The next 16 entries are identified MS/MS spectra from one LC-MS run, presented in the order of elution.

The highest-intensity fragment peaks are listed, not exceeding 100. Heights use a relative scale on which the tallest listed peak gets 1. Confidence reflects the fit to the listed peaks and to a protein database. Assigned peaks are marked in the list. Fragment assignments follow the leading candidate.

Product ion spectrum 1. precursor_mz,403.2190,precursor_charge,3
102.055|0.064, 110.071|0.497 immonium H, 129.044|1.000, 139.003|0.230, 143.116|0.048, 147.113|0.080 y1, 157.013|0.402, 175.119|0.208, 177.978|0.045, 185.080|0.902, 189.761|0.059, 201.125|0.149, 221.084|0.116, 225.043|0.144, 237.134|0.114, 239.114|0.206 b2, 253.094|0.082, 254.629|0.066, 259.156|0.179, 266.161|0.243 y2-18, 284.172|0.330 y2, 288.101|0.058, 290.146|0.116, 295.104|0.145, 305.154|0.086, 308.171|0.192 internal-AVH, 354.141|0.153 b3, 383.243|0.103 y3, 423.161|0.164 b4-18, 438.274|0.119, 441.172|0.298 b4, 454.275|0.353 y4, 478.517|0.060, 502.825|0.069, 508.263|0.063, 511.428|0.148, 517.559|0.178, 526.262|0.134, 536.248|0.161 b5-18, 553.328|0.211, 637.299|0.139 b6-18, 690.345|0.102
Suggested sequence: THDSITVAVHK [very high]
Calculated mass: 1206.6357 Da
From protein: Ragulator complex protein LAMTOR5 (LAMTOR5, A0AAD8CNB8)
Location: 78-88

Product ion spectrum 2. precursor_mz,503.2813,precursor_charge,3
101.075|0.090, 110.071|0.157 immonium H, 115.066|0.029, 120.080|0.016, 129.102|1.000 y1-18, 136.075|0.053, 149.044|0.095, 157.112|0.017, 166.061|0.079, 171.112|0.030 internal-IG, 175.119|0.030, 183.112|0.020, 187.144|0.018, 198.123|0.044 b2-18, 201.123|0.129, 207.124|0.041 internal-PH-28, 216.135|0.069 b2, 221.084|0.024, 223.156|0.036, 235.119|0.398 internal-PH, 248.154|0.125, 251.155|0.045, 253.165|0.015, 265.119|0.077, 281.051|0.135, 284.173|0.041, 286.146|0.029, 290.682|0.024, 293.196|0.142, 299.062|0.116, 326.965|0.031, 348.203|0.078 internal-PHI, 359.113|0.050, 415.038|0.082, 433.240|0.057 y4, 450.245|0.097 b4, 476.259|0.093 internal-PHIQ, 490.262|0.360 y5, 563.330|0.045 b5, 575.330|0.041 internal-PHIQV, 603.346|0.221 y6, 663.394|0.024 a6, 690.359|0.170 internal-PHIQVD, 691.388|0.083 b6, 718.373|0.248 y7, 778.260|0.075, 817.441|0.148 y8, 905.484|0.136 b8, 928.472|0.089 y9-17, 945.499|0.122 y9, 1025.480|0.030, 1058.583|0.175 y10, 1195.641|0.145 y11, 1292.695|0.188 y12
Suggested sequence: SKPHIQVDIGGQTK [very high]
Calculated mass: 1506.8154 Da
From protein: Endoplasmic reticulum chaperone BIP (hspa5, A0A3G2LMS4)
Location: 122-135

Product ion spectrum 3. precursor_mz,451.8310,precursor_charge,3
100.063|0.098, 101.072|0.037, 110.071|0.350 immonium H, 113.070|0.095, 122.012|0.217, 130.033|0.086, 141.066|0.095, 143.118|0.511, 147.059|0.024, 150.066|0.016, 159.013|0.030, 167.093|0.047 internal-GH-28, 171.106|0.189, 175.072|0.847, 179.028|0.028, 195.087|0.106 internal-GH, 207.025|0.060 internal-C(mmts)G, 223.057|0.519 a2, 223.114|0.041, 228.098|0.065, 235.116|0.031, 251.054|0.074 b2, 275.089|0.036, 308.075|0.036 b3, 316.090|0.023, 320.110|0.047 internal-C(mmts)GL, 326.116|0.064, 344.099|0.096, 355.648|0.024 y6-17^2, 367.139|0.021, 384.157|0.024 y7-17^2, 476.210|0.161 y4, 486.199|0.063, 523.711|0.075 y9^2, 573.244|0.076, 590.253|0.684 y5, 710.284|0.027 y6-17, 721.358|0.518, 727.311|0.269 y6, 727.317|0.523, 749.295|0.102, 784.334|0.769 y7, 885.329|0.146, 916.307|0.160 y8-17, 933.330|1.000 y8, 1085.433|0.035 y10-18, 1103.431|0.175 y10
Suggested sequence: TC(mmts)GLC(mmts)GHNDGER [very high]
Calculated mass: 1352.4730 Da

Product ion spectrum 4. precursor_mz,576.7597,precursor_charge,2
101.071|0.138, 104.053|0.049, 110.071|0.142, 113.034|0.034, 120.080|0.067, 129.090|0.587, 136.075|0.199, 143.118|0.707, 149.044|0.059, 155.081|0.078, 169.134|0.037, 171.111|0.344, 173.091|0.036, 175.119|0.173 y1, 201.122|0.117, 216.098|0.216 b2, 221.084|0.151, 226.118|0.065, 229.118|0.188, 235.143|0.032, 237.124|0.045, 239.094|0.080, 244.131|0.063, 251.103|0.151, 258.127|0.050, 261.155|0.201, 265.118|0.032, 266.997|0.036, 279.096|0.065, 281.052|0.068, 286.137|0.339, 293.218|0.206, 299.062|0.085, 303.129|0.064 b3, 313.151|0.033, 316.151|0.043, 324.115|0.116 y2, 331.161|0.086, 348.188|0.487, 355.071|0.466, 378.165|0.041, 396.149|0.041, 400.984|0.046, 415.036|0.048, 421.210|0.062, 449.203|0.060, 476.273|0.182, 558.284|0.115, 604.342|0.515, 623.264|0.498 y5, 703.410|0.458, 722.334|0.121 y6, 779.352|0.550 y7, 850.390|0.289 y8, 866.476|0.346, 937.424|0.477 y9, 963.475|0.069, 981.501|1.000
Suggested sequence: TNSAGVGIEC(mmts)R [very high]
Calculated mass: 1151.5063 Da
From protein: Zona pellucida sperm-binding protein 3 (A0A345CI02)
Location: 116-126
Another precursor seems to contribute: AVDYVQTSLR, 2+, precursor 576.31. Ions: 171.111: b2 | 286.137: b3 | 449.203: b4 | 604.342: y5 | 703.410: y6 | 866.476: y7 | 981.501: y8

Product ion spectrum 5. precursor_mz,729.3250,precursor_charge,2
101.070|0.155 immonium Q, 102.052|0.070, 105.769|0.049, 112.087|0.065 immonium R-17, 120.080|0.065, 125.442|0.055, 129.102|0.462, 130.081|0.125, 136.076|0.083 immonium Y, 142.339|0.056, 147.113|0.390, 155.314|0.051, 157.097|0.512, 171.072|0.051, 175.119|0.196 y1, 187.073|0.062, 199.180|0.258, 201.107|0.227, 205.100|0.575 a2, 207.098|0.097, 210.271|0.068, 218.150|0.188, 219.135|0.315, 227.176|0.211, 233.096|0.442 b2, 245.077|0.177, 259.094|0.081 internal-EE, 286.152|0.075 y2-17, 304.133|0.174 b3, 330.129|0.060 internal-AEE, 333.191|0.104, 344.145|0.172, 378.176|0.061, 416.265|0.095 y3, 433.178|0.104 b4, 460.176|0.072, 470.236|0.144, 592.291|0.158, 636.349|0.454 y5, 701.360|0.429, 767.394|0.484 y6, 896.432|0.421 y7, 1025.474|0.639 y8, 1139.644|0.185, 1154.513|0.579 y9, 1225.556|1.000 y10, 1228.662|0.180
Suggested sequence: TMAEEEMGYIQR [very high]
Calculated mass: 1456.6327 Da
From protein: 28S ribosomal protein S36, mitochondrial-like isoform X2 (MRPS36, A0AAD8FND6)
Location: 99-110

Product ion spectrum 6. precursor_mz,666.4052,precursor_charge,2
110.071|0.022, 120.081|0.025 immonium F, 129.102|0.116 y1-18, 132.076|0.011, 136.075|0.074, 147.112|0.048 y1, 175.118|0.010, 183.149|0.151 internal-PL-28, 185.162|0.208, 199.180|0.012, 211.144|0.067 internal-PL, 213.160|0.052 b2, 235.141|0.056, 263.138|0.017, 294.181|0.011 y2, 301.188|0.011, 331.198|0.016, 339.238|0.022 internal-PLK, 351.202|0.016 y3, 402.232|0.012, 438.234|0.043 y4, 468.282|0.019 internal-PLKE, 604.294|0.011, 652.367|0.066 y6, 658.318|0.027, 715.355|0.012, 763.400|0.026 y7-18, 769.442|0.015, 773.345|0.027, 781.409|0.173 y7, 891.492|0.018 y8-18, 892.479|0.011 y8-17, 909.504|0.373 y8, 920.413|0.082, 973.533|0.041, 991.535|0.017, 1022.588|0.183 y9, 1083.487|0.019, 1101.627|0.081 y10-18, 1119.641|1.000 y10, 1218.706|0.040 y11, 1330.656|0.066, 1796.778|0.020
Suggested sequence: LVPLKETISGFK [high]
Calculated mass: 1330.7860 Da

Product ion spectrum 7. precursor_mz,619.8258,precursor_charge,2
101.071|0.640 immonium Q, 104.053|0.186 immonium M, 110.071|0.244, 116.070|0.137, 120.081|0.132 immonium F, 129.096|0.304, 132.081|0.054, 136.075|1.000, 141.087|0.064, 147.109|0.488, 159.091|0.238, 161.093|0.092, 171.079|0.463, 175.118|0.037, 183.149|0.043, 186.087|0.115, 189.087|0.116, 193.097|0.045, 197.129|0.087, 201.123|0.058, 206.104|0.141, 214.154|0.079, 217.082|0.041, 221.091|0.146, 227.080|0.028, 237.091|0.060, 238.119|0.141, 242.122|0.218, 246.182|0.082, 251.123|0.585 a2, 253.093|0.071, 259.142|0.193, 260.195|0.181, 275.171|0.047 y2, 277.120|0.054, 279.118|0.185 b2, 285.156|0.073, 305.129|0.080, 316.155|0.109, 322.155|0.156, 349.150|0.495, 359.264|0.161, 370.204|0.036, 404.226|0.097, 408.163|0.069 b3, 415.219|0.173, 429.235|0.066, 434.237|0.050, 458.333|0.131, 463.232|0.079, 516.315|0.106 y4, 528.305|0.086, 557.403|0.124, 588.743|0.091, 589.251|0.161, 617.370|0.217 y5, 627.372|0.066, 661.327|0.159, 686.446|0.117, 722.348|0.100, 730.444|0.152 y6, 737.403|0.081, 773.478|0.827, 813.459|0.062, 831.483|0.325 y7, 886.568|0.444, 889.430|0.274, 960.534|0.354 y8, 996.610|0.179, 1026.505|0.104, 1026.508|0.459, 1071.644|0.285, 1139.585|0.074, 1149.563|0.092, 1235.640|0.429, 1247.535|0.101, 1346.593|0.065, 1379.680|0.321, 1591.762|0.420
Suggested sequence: MFETLTLQQK [very high]
Calculated mass: 1237.6377 Da

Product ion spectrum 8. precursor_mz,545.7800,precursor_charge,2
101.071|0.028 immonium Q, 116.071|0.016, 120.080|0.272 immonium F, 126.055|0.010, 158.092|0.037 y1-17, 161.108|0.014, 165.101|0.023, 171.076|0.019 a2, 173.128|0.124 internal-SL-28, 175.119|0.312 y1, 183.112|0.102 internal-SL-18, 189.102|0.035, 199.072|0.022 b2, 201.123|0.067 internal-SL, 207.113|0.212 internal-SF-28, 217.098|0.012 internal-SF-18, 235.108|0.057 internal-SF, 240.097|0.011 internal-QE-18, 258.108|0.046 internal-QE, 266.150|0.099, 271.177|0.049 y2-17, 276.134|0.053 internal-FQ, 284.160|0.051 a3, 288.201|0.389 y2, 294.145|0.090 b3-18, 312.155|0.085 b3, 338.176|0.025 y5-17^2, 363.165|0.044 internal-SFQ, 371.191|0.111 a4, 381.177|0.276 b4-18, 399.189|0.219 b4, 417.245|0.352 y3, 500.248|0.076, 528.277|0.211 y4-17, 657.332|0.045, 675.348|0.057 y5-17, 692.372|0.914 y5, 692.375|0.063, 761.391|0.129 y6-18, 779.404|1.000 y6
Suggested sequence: (pyro)-QSLSFQEIR [very high]
Calculated mass: 1089.5455 Da
From protein: Vitellogenin (EOD39_12989, A0A662YPP2)
Location: 256-264

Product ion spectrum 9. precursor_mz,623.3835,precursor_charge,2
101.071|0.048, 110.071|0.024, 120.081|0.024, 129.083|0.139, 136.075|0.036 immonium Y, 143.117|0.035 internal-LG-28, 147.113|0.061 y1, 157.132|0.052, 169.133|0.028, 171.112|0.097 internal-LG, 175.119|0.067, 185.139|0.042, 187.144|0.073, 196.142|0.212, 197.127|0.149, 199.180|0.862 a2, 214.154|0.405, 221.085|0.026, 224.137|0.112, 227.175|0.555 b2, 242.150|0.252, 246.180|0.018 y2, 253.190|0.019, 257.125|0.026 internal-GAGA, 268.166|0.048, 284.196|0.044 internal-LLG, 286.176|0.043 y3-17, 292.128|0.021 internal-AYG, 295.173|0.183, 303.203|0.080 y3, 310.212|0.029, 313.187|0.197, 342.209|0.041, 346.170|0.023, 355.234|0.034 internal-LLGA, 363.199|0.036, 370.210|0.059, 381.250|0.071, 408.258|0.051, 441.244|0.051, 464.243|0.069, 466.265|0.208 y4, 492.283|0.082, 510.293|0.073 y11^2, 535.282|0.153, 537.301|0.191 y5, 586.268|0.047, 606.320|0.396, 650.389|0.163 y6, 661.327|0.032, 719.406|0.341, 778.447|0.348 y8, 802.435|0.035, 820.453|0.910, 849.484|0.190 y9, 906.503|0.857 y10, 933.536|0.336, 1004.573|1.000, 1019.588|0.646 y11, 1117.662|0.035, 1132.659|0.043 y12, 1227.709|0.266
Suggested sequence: LLLGAGALAYGVK [very high]
Calculated mass: 1244.7493 Da
Another precursor seems to contribute: QIAITLAATSTR, 2+, precursor 623.36. Ions: 175.119: y1 | 242.150: b2 | 313.187: b3 | 363.199: y3 | 464.243: y4 | 535.282: y5 | 606.320: y6 | 719.406: y7 | 820.453: y8 | 933.536: y9 | 1004.573: y10 | 1117.662: y11

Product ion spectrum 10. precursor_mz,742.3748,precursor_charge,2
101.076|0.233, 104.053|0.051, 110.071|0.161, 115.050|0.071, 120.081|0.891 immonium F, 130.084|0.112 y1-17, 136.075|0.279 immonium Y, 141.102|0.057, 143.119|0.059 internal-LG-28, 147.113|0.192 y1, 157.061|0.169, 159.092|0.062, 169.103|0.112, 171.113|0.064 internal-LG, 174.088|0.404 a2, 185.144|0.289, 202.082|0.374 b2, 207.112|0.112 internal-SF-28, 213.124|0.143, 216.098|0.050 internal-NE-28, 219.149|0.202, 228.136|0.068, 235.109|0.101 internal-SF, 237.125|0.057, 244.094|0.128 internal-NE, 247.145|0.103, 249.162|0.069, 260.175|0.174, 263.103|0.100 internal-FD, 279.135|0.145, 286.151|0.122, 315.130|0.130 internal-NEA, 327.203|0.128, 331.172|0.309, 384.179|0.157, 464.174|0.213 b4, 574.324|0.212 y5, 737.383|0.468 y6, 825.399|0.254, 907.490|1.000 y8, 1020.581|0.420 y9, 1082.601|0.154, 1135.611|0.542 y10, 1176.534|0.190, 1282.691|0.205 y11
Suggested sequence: NSFDLGLYNEALK [very high]
Calculated mass: 1482.7355 Da

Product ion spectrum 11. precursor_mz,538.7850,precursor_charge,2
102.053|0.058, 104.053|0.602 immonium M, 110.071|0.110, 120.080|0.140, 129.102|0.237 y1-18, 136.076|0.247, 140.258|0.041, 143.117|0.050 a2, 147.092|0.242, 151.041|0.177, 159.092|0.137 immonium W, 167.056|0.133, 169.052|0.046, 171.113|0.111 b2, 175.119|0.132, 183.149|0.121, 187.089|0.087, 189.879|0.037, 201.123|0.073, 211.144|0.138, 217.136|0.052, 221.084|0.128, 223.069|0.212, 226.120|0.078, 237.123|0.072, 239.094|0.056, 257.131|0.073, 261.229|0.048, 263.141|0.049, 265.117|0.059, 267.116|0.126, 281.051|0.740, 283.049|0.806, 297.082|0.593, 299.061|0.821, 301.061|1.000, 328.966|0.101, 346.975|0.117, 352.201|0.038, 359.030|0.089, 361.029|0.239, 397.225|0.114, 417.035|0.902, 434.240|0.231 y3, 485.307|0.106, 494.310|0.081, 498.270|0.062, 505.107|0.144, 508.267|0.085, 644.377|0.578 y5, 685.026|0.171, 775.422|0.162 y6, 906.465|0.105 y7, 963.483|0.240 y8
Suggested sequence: LGMMPIWTK [very high]
Calculated mass: 1075.5558 Da

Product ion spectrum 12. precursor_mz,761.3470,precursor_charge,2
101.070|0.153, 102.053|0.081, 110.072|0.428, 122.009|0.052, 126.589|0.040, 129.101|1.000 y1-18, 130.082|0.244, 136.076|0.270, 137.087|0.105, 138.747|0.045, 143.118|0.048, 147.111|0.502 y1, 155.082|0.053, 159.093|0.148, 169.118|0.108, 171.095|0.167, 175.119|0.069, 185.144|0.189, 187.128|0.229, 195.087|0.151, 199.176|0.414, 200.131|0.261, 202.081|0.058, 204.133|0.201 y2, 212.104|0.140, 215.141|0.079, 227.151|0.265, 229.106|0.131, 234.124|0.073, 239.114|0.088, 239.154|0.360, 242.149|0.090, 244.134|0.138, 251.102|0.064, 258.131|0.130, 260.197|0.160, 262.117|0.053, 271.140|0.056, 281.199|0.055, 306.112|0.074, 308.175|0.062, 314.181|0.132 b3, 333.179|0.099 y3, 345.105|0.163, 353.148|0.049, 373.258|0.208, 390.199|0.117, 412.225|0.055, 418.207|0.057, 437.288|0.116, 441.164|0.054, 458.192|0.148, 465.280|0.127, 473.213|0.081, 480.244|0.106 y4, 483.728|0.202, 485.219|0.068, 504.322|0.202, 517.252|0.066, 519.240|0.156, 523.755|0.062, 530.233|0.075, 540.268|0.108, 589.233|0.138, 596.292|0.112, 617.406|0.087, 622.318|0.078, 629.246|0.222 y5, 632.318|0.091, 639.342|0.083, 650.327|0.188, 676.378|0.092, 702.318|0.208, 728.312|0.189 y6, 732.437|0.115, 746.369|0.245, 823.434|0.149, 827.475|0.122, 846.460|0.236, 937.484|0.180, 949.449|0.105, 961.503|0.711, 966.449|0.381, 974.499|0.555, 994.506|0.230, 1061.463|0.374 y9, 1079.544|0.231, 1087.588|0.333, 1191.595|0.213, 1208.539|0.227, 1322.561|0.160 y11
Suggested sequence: AKNFGFEVC(mmts)FEGK [high]
Calculated mass: 1520.6792 Da
Another precursor seems to contribute: IITHPNFNGNTLDNDIMLIK, 3+, precursor 761.73. Ions: 260.197: y2 | 465.280: b4 | 504.322: y4 | 617.406: y5 | 676.378: b6 | 732.437: y6 | 937.484: b8 | 961.503: y8 | 994.506: b9

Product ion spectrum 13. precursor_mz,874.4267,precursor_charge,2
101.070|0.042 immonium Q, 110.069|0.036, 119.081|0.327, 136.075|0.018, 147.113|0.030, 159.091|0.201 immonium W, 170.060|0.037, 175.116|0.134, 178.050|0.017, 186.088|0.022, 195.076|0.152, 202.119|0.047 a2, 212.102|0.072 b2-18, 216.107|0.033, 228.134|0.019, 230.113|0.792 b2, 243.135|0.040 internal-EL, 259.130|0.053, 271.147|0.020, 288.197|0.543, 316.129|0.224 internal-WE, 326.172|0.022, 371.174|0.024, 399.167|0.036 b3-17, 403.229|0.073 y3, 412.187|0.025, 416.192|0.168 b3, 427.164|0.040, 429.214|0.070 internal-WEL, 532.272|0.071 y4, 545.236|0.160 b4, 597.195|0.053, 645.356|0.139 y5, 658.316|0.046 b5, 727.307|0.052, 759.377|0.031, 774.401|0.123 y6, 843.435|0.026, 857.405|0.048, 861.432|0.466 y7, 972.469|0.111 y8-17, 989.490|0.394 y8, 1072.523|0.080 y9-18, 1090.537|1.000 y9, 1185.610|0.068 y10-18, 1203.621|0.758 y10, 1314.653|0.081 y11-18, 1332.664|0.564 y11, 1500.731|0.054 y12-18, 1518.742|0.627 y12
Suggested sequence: TQWELTQSELEDLR [very high]
Calculated mass: 1746.8424 Da
From protein: 2',3'-cyclic-nucleotide 3'-phosphodiesterase (CNP, A0AAD8CW45)
Location: 144-157

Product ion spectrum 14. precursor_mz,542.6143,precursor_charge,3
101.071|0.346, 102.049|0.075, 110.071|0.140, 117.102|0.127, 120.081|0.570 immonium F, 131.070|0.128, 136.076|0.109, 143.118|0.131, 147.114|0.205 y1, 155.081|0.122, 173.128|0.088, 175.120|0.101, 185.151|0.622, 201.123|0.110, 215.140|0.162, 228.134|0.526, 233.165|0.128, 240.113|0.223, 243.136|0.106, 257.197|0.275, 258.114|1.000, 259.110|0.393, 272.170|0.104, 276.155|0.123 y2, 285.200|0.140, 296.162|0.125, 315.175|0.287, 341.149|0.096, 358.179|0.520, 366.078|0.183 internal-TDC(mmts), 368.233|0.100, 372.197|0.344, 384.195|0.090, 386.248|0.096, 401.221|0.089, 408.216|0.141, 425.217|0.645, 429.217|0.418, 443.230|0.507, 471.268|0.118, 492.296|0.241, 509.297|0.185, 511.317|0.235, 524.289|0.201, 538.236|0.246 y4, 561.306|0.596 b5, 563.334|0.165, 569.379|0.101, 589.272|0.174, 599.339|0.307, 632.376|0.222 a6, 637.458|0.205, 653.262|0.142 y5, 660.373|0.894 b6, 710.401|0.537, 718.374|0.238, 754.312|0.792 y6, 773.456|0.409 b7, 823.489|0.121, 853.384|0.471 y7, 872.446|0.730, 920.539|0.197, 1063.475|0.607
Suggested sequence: KFDGIVLVTDC(mmts)IEK [very high]
Calculated mass: 1624.8205 Da
From protein: Aminopeptidase W07G4.4 (lap-2, A0AAD8CPG9)
Location: 18-31

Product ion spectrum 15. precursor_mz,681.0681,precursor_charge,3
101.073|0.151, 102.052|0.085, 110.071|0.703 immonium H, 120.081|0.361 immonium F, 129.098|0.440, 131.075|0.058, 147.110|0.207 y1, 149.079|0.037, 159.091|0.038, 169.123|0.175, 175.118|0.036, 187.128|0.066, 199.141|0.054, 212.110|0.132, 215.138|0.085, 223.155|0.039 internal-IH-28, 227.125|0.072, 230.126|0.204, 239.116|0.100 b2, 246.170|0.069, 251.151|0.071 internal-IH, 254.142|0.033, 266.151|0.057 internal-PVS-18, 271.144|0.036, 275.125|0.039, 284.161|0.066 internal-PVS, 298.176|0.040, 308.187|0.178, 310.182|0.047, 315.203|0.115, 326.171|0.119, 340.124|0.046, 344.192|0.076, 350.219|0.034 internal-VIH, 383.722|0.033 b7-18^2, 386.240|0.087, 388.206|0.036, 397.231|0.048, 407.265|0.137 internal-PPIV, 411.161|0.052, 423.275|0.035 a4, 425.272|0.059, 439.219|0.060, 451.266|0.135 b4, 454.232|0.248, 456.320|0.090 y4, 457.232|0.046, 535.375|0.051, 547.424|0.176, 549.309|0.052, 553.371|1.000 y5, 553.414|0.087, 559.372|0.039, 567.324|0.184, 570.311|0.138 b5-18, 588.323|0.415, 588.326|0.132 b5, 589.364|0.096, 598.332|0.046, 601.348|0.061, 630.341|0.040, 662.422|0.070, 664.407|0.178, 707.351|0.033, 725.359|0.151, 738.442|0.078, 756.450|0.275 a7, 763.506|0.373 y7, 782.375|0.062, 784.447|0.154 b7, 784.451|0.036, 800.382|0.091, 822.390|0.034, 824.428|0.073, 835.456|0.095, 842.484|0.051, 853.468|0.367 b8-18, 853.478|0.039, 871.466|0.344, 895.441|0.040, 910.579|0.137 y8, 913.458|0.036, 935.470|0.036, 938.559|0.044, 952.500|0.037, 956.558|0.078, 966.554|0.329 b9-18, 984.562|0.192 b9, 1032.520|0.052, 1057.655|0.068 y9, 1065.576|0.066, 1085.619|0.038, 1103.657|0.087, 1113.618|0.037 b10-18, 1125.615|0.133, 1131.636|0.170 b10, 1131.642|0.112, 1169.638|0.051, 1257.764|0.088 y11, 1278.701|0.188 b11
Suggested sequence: HTVIHPVSLFFPLPPIVK [very high]
Calculated mass: 2040.1924 Da
From protein: Zona pellucida sperm-binding protein 2-like (ZP4, A0AAD8G9N8)
Location: 369-386

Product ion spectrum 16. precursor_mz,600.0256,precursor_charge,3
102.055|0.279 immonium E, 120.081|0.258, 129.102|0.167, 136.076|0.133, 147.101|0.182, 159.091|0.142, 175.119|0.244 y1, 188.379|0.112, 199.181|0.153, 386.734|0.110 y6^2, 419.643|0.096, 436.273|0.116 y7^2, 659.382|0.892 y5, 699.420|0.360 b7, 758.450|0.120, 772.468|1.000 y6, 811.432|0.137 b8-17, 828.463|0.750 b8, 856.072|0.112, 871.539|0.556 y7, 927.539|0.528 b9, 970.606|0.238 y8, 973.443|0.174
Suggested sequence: KGVMLAVEVVINELKR [high]
Calculated mass: 1797.0546 Da

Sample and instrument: Sample from Acipenser baerii. Enzymatic digestion was performed using trypsin. Note that the instrument was Orbitrap Exploris 480.